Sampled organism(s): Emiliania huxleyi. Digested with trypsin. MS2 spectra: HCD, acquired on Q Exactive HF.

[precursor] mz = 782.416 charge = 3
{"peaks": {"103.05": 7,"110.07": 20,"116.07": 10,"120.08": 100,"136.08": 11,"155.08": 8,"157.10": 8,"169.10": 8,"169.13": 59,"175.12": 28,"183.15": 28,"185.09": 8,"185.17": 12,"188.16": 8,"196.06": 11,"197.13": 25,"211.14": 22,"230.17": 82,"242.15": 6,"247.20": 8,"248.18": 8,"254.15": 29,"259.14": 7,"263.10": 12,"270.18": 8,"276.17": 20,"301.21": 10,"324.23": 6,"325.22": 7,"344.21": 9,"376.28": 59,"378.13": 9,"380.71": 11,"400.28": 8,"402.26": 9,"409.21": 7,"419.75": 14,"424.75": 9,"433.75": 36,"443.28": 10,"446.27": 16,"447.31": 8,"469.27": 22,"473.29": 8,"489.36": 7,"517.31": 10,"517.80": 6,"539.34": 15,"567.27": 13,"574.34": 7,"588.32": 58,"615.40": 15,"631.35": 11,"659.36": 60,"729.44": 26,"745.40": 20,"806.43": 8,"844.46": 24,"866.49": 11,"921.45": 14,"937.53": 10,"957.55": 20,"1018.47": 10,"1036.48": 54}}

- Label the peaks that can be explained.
  immonium F 120.08
intact tag 230.17
b5 659.36
internal PV-CO 169.13
b4 588.32
b8 1036.48
internal PVG 254.15
y1 175.12
internal PV 197.13
y8 844.46
y7 745.40
y9 957.55
y2 276.17
y4 446.27
b7 921.45
internal FD 263.10
y6 631.35
b8-H2O 1018.47
y5 517.31
b1 301.21
b2 402.26
internal FDD 378.13
internal GVL 270.18
b6 806.43
internal VG 157.10
b3 473.29
y2-NH3 259.14
internal AGI 242.15

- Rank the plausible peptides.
  (tmt)-ATADAFDDPVGVLVNNAGITR - almost certain, 99%